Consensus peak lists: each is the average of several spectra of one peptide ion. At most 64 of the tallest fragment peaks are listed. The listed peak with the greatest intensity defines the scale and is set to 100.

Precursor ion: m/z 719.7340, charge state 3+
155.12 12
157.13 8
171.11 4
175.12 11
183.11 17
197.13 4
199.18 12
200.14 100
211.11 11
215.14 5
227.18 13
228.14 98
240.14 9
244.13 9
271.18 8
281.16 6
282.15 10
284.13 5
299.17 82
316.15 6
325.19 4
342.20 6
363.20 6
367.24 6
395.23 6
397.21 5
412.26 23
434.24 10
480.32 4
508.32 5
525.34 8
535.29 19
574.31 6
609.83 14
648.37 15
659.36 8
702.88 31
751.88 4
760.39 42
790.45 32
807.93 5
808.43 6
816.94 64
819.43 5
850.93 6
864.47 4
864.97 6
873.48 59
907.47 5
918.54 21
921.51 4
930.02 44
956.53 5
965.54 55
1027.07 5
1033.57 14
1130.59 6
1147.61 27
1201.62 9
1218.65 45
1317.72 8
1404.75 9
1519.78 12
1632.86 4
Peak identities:
* 175.12 = y1
* 363.20 = y3
* 434.24 = y4
* 535.29 = y5
* 648.37 = y6
* 790.45 = y8
* 918.54 = y9
* 1033.57 = y10
* 1147.61 = y11
* 574.31 = y11²⁺
* 1218.65 = y12
* 609.83 = y12²⁺
* 1317.72 = y13
* 659.36 = y13²⁺
* 1404.75 = y14
* 702.88 = y14²⁺
* 1519.78 = y15
* 760.39 = y15²⁺
* 1632.86 = y16
* 816.94 = y16²⁺
* 873.48 = y17²⁺
* 930.02 = y18²⁺
* 965.54 = y19²⁺
* 228.14 = b2
* 299.17 = b3
* 412.26 = b4
* 525.34 = b5
* 1130.59 = y11-NH3
* 1201.62 = y12-NH3
* 751.88 = y15-NH3²⁺
* 807.93 = y16-H2O²⁺
* 808.43 = y16-NH3²⁺
* 864.47 = y17-H2O²⁺
* 864.97 = y17-NH3²⁺
* 956.53 = y19-H2O²⁺
* 211.11 = b2-NH3
* 281.16 = b3-H2O
* 282.15 = b3-NH3
* 395.23 = b4-NH3
* 508.32 = b5-NH3
* 200.14 = a2
* 271.18 = a3
* 171.11 = VA internal
* 197.13 = LT-H2O internal
* 199.18 = LL-CO internal
* 215.14 = LT internal
* 227.18 = LL internal
* 244.13 = DK internal
* 316.15 = LDS internal
* 342.20 = LLD internal
First choice: NLALLLDSVANDKAALTATSR, probability 99%
Modifications: none; Elemental formula: C92H161N27O32; Share of listed intensity explained: 91%; Cleavages seen: 17 of 20

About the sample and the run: Source organism: Escherichia coli. The technique used to fragment the peptides was HCD.